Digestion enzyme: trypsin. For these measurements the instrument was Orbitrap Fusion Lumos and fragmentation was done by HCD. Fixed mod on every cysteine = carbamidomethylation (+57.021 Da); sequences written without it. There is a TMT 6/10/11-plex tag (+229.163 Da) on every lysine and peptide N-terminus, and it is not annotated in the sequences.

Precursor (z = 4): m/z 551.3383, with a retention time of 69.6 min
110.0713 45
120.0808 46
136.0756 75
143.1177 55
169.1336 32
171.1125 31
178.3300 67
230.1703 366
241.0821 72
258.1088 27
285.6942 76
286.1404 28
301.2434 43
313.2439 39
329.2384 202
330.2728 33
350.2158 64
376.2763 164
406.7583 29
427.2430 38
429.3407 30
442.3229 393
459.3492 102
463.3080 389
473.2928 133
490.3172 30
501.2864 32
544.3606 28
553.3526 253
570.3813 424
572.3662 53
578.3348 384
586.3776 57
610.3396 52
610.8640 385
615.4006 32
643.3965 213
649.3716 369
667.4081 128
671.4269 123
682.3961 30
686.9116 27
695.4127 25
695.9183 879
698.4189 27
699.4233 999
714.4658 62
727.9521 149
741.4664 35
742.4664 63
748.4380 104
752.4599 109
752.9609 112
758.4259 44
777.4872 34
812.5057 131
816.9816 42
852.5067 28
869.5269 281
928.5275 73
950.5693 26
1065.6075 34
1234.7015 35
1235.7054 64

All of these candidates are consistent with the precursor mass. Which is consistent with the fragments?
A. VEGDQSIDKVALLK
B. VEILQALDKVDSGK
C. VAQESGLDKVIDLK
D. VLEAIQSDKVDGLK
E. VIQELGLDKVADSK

VIQELGLDKVADSK (E).

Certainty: 0.99
Peak annotations:
ion	m/z
b4	699.4233
y9^2	695.9183
b3	570.3813
b2	442.3229
y2	463.3080
y7^2	610.8640
y3	578.3348
y4	649.3716
cleaved tag	230.1703
b6	869.5269
y6^2	553.3526
int(GLDK)	643.3965
b1	329.2384
y1	376.2763
b9^2	727.9521
int(DK)	473.2928
b5	812.5057
y8^2	667.4081
a4	671.4269
y10^2 isotope	752.9609
y10^2	752.4599
y5	748.4380
int(LDK)	586.3776
int(LG-28)	143.1177
a1	301.2434
y11^2	816.9816
b10^2	777.4872
int(LG)	171.1125
b4-17	682.3961
int(GLD)	286.1404
b6-17	852.5067
int(QE)	258.1088
y9-18^2	686.9116